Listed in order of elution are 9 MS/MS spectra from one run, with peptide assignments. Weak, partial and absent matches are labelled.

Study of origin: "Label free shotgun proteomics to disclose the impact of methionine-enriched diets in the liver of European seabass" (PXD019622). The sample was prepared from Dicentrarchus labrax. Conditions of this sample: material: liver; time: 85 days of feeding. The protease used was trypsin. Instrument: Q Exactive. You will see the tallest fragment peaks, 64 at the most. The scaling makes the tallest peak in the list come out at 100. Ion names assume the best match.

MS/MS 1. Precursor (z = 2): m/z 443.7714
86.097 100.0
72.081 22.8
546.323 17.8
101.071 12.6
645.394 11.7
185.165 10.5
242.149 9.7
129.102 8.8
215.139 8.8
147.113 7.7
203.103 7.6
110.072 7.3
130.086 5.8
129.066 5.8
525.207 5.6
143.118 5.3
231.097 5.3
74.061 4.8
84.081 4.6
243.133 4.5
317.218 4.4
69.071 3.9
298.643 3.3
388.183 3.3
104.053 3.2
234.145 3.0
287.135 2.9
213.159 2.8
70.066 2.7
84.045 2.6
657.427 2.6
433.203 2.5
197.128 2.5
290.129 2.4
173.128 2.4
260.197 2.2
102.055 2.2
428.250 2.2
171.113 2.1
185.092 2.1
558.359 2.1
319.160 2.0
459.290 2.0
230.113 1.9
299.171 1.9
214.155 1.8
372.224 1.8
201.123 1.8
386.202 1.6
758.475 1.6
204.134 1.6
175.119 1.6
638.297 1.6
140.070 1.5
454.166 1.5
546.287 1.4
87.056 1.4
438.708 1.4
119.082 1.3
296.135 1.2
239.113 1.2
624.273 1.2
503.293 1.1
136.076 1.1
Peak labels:
Imm-V 72.08
Imm-T 74.06
Imm-Q-NH3 84.05
Imm-K-NH3 84.08
Imm-L/I 86.10
a2 101.07
b2 129.07
y1-H2O 129.10
y1-NH3 130.09
internal GL-CO 143.12
y1 147.11
internal GL 171.11
internal VT-CO 173.13
internal IV-CO 185.17
internal VT 201.12
internal IV 213.16
a3 214.16
internal TQ 230.11
b3 242.15
y2 260.20
internal TQG 287.14
internal QGL 299.17
y3 317.22
internal VTQG 386.20
y4-NH3 428.25
y5 546.32
y6 645.39
y7 758.48
Interpretation: GAIVTQGLK
Posterior probability: 85%
Could also be: none found
Calculated monoisotopic mass: 885.5284 Da
Error: -0.1 ppm
Cleavages seen: 6 of 8

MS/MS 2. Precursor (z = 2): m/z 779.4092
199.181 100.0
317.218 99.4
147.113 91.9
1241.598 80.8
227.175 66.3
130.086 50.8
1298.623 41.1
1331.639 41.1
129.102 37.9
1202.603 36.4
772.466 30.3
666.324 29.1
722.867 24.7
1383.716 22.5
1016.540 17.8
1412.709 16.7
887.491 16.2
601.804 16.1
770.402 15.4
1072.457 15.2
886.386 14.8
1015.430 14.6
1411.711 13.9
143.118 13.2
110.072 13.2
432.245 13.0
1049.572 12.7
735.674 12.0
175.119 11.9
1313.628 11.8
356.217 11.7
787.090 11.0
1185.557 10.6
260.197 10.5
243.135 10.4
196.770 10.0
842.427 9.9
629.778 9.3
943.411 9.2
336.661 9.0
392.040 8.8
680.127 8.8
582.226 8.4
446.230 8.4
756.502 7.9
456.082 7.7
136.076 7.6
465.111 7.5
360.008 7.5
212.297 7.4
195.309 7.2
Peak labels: nothing assigned
Interpretation: not identified

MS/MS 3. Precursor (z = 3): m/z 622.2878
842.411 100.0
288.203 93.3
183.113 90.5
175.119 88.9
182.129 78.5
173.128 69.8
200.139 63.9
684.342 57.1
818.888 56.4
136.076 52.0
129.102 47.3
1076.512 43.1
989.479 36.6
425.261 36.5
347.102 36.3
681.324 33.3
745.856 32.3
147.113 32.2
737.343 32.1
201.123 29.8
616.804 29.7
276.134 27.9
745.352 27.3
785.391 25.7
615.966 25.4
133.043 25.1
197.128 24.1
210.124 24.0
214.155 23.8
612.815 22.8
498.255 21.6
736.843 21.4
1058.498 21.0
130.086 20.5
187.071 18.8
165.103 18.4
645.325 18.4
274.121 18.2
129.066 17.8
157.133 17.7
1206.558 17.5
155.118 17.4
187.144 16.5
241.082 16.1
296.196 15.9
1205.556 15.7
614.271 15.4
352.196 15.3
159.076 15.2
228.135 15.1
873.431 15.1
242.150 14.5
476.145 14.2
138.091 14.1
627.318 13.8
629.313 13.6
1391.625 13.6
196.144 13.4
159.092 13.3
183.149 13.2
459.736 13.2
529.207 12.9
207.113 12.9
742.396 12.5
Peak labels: nothing assigned
Interpretation: none found

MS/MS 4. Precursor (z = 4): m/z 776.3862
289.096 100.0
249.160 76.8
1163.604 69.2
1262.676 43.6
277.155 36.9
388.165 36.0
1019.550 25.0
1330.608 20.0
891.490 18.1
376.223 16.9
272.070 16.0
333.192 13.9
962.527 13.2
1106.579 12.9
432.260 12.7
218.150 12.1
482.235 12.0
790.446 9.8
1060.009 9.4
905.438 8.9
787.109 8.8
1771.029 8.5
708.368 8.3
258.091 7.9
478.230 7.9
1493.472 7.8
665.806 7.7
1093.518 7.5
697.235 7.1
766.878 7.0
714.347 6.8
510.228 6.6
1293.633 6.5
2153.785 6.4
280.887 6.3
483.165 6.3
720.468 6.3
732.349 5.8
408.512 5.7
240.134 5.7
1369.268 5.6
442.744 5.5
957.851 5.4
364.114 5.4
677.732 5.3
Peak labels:
y2 218.15
a2 249.16
b2 277.16
b3 376.22
internal GYKE 478.23
y13^2 665.81
y7-H2O 714.35
y7 732.35
y20^2 1060.01
y13 1330.61
Interpretation: YIVVVTDGHPITGYKEPC(cam)GGVQEAANEAK
Posterior probability: 90%
Could also be: none found
Calculated monoisotopic mass: 3101.5128 Da
Error: +0.9 ppm
Cleavages seen: 6 of 28

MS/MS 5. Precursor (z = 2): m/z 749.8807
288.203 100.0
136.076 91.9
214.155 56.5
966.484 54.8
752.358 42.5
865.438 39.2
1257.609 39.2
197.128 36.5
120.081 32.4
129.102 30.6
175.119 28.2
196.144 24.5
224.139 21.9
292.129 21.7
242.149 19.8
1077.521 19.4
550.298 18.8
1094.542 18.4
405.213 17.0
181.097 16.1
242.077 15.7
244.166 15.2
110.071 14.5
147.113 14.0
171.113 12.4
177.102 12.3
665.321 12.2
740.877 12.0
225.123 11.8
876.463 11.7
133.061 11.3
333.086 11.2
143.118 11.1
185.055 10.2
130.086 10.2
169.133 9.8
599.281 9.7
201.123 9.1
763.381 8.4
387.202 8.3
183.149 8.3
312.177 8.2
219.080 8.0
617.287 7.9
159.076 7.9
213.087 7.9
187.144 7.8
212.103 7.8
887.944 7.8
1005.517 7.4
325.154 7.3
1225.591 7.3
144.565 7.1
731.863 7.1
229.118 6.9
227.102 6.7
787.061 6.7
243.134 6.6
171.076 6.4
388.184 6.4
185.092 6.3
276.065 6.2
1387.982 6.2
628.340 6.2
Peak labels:
Imm-F 120.08
Imm-Y 136.08
y1 175.12
internal LS 201.12
a2 214.16
b2-H2O 224.14
b2-NH3 225.12
internal DI 229.12
b2 242.15
y2 288.20
internal YQ 292.13
b3-H2O 387.20
b3-NH3 388.18
b3 405.21
y4 550.30
b5-NH3 617.29
y5 665.32
precursor-H2O^2 740.88
y6 752.36
y7 865.44
y8 966.48
y9-NH3 1077.52
y9 1094.54
y10 1257.61
Interpretation: QLYQTLSDFDIR
Posterior probability: 99%
Could also be: none found
Calculated monoisotopic mass: 1497.7464 Da
Error: +0.3 ppm
Cleavages seen: 9 of 11
Probable second peptide in the scan: DC(cam)GYEISMGLMPK (2+, m/z 750.83): y1 147.11, y2 244.17, b2 276.07, b3 333.09, y7 763.38, y8 876.46, y11 1225.59

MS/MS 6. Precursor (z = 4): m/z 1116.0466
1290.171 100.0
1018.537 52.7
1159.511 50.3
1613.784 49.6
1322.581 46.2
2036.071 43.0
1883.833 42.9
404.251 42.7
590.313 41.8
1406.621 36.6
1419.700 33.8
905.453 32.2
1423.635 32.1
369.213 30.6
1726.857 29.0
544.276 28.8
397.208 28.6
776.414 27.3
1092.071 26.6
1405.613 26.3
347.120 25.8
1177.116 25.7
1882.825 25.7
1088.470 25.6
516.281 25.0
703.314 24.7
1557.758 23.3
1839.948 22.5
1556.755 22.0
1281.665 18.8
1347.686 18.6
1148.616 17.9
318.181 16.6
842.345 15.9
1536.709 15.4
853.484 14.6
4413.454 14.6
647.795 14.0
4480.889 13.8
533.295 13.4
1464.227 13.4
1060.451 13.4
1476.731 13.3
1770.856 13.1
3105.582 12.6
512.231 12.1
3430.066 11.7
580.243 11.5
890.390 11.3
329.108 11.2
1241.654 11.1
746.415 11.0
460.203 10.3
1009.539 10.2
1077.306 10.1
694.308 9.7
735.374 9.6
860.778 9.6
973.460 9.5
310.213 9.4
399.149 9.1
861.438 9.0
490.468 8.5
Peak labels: nothing assigned
Interpretation: unassigned

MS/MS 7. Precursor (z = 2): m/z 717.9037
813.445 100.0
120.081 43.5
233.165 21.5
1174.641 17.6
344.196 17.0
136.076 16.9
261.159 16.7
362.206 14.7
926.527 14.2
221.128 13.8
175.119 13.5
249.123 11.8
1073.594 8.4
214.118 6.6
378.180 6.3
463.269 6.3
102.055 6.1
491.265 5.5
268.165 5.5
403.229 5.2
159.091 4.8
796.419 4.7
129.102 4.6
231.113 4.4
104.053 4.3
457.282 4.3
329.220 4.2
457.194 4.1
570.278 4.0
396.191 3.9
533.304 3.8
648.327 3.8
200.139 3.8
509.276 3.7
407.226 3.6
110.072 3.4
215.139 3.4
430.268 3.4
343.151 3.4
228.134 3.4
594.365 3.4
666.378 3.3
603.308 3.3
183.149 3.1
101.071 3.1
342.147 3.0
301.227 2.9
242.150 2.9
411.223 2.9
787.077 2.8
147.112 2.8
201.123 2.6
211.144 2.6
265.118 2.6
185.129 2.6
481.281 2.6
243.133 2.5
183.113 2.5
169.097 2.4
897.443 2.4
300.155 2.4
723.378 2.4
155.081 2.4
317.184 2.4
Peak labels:
Imm-E 102.06
Imm-F 120.08
y1 175.12
internal LP-CO 183.15
internal LA 185.13
internal LP 211.14
internal FT-CO 221.13
internal FT-H2O 231.11
a2 233.17
internal FT 249.12
b2 261.16
internal AEV 300.16
b3-H2O 344.20
b3 362.21
internal FTF-H2O 378.18
internal FTF 396.19
y3 403.23
y7^2 407.23
internal PLAE 411.22
a4 481.28
b4-H2O 491.27
b4 509.28
y5 603.31
y7-NH3 796.42
y7 813.45
y8 926.53
y9 1073.59
y10 1174.64
Interpretation: LFTFLPLAEVER
Posterior probability: 99%
Could also be: none found
Calculated monoisotopic mass: 1433.7919 Da
Error: +0.7 ppm
Cleavages seen: 7 of 11

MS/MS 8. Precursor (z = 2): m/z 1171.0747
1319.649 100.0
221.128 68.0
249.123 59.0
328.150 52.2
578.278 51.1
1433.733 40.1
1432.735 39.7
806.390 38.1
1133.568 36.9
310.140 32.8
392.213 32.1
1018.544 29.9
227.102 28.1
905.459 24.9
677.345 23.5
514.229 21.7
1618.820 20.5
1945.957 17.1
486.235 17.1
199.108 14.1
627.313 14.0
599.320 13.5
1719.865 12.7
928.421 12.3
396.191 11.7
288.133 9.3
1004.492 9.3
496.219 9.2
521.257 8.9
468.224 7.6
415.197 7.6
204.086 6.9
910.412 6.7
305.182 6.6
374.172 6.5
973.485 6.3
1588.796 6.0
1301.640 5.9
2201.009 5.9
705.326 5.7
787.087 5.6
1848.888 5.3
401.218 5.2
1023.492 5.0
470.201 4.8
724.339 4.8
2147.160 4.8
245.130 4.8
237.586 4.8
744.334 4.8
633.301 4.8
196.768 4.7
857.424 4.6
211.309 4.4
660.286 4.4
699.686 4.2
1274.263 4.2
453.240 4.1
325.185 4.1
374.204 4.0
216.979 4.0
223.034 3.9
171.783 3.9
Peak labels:
internal PE-CO 199.11
a2 221.13
internal PE 227.10
internal FP 245.13
b2 249.12
internal TW 288.13
y3 305.18
internal PET-H2O 310.14
internal PET 328.15
internal FPE 374.17
y4-H2O 374.20
y4 392.21
b3 396.19
internal TWI 401.22
internal IWD 415.20
internal PETW 514.23
y5 521.26
y6 578.28
internal PETWI 627.31
y7 677.35
b6-H2O 705.33
y8 806.39
y9 905.46
y17^2 973.49
b8-H2O 1004.49
y10 1018.54
y11 1133.57
y12-H2O 1301.64
y12 1319.65
y13 1432.74
y13+i 1433.73
y14 1618.82
y15 1719.87
y16 1848.89
y17 1945.96
Interpretation: TFFPETWIWDLVEVGESGTK
Posterior probability: 99%
Could also be: none found
Calculated monoisotopic mass: 2340.1314 Da
Error: +1.5 ppm
Cleavages seen: 16 of 19

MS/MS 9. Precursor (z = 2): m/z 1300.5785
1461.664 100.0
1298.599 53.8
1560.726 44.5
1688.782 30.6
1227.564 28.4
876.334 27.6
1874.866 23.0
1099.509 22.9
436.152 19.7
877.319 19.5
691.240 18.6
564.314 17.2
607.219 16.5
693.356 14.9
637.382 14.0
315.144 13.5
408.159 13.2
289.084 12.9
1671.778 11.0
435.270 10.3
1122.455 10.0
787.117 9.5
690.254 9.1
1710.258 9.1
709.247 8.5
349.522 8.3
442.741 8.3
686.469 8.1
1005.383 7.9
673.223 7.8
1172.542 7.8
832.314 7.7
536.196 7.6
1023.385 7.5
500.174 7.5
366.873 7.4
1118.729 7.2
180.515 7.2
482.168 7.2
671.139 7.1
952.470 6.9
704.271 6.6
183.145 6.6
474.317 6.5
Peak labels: nothing assigned
Interpretation: no confident match